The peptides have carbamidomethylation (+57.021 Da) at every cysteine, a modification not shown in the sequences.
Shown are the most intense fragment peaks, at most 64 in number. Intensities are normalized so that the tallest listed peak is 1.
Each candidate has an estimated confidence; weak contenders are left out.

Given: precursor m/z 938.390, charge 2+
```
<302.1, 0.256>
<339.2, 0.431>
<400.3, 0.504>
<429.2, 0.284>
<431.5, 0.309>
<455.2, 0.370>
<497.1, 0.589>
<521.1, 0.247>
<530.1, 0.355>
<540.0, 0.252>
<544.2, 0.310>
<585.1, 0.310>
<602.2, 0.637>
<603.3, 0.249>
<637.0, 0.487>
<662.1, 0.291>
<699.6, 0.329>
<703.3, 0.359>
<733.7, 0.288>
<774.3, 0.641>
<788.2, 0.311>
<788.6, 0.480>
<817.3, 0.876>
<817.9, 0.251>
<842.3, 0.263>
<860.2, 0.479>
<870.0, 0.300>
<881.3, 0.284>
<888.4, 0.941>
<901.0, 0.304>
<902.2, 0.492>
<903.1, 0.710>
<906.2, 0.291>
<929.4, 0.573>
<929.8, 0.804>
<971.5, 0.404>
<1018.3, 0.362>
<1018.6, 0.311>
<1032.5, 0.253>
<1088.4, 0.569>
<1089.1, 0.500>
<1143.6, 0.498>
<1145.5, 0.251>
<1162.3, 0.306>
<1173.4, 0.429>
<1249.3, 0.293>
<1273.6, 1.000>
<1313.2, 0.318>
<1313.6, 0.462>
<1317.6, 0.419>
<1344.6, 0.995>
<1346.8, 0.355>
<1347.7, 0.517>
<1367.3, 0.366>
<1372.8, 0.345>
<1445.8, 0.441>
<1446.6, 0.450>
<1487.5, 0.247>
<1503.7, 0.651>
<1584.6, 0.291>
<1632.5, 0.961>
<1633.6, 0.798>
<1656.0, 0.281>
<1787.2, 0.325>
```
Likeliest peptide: ADDETAGQAENATGN[+0.9840]GEPK - 0.95
Mods: deamidation on N15 | Formula: C73H114N22O36 | Calculated mass: 1874.7766 Da | Explained intensity: 42% | Bonds covered: 13 of 18 | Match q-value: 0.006 | From protein: CSD domain-containing protein (AB1Y20_000256, A0AB34K7L4) | Location: 107-125 | Organism: Prymnesium parvum | Observed mass: 1874.765 Da | Order taken from the database: G7-Q8, A9-E10, G14-N15, P18-K19
Assigned peaks:
```
<302.1, 0.256> (b3)
<339.2, 0.431> (?)
<400.3, 0.504> (?)
<429.2, 0.284> (?)
<431.5, 0.309> (?)
<455.2, 0.370> (?)
<497.1, 0.589> (?)
<521.1, 0.247> (?)
<530.1, 0.355> (?)
<540.0, 0.252> (?)
<544.2, 0.310> (?)
<585.1, 0.310> (?)
<602.2, 0.637> (y6)
<603.3, 0.249> (?)
<637.0, 0.487> (?)
<662.1, 0.291> (?)
<699.6, 0.329> (?)
<703.3, 0.359> (y7)
<733.7, 0.288> (?)
<774.3, 0.641> (y8)
<788.2, 0.311> (b8)
<788.6, 0.480> (?)
<817.3, 0.876> (?)
<817.9, 0.251> (?)
<842.3, 0.263> (b9-NH3)
<860.2, 0.479> (?)
<870.0, 0.300> (?)
<881.3, 0.284> (?)
<888.4, 0.941> (y9)
<901.0, 0.304> (?)
<902.2, 0.492> (?)
<903.1, 0.710> (y18++)
<906.2, 0.291> (?)
<929.4, 0.573> (?)
<929.8, 0.804> (precursor-H2O++)
<971.5, 0.404> (?)
<1018.3, 0.362> (?)
<1018.6, 0.311> (?)
<1032.5, 0.253> (?)
<1088.4, 0.569> (y11)
<1089.1, 0.500> (?)
<1143.6, 0.498> (?)
<1145.5, 0.251> (a12)
<1162.3, 0.306> (?)
<1173.4, 0.429> (b12)
<1249.3, 0.293> (?)
<1273.6, 1.000> (y13)
<1313.2, 0.318> (?)
<1313.6, 0.462> (b14-H2O)
<1317.6, 0.419> (?)
<1344.6, 0.995> (y14)
<1346.8, 0.355> (?)
<1347.7, 0.517> (?)
<1367.3, 0.366> (?)
<1372.8, 0.345> (?)
<1445.8, 0.441> (y15)
<1446.6, 0.450> (b15)
<1487.5, 0.247> (?)
<1503.7, 0.651> (b16)
<1584.6, 0.291> (?)
<1632.5, 0.961> (b17)
<1633.6, 0.798> (b17 13C)
<1656.0, 0.281> (?)
<1787.2, 0.325> (?)
```

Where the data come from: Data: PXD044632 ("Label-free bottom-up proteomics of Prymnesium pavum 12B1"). Species: Prymnesium parvum. Sample conditions: strain: 12B1; material: lyophilized cell pellet; extract: tryptic peptides (urea/SDS lysate). The protease used was trypsin. Precursors were fragmented using CID; instrument: Orbitrap Fusion. MS2 resolution: low (0.5 m/z tolerance).